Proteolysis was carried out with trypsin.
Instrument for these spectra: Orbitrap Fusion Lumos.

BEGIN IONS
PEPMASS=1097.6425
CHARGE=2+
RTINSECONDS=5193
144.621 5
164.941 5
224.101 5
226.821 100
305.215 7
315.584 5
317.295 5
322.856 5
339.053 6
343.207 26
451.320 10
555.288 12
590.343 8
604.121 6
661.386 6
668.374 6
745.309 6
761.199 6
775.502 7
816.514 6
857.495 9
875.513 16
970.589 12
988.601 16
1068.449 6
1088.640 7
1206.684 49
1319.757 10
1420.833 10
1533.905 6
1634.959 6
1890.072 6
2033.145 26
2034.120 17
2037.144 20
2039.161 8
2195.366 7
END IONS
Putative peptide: (+304.21)-PGTTITIPSQLLLPDAPR (highly likely)
Chemical formula: C93[13C]7H169N23[15N]2O29; Cleavages seen: 8 of 17; Neutral mass: 2193.270 Da
Interpreted peaks:
cleaved tag: 305.215
y3: 343.207
y5: 555.288
b4: 661.386
y6: 668.374
b6-H2O: 857.495
b6: 875.513
b7-H2O: 970.589
b7: 988.601
parent-H2O++: 1088.640
y11: 1206.684
y12: 1319.757
y13: 1420.833
y14: 1533.905
y15: 1634.959